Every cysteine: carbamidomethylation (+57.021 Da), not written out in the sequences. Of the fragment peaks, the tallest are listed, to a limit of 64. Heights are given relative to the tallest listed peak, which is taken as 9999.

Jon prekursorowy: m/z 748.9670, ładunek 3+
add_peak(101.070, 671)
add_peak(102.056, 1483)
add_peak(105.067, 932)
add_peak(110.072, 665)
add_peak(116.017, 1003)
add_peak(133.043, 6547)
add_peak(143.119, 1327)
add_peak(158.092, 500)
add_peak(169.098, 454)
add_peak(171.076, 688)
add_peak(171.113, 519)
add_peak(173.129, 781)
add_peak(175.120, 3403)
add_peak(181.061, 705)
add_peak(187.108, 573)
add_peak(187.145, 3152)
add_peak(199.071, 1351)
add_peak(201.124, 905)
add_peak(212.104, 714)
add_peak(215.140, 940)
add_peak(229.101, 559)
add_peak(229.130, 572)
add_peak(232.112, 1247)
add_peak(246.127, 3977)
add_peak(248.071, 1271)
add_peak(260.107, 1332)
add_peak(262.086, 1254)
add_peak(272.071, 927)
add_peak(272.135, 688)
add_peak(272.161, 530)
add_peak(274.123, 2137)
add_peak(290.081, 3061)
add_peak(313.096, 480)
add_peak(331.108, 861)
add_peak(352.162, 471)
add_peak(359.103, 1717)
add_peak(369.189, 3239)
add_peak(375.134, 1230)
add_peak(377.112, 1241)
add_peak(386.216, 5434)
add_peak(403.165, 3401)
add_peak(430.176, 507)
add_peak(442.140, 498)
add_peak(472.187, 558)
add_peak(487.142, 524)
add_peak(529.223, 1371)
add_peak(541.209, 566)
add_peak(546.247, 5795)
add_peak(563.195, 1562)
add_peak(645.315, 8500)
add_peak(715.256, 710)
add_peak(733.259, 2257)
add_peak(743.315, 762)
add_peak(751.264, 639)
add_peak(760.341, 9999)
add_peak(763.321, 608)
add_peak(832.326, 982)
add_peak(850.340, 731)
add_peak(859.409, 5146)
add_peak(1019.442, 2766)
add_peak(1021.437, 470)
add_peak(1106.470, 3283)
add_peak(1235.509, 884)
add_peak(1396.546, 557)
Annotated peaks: {"y1 +R": 175.120, "y3 +PN": 386.216, "y4 +C": 546.247, "y5 +V": 645.315, "y6 +D": 760.341, "y7 +V": 859.409, "y8 +C": 1019.442, "y9 +S": 1106.470, "y10 +E": 1235.509, "b2 +CL": 274.123, "b3 +E": 403.165, "b4 +C": 563.195, "b7 +STV": 850.340, "y1-NH3": 158.092, "y2-NH3": 272.135, "y3-NH3": 369.189, "y4-NH3": 529.223, "y6-NH3": 743.315, "b6-H2O": 733.259, "b7-H2O": 832.326, "a1": 133.043, "a2": 246.127, "internal-TV-CO": 173.129, "internal-TV": 201.124, "internal-PN": 212.104, "internal-VC-CO": 232.112, "internal-CS": 248.071, "internal-VC": 260.107, "internal-EC-CO": 262.086, "internal-EC-H2O": 272.071, "internal-EC": 290.081, "internal-ECS-H2O": 359.103, "internal-CVD": 375.134, "internal-ECS": 377.112, "internal-DVCP": 472.187, "immonium E": 102.056}
Peptide: CLECSTVCESCVDVCPNR
Estimated confidence: 0.99
PTMs: only the fixed ones
Mass error: +2.4 ppm
Bonds covered: 13 of 17
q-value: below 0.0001
From protein: 4Fe-4S ferredoxin-type domain-containing protein (HMPREF9195_02062, A0AA87TFS3)
Measured neutral mass: 2243.879 Da

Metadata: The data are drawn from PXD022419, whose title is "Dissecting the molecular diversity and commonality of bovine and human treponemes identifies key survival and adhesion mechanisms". Conditions of this sample: material: cell pellet. The peptides come from proteins digested with trypsin. Note that the instrument was Q Exactive.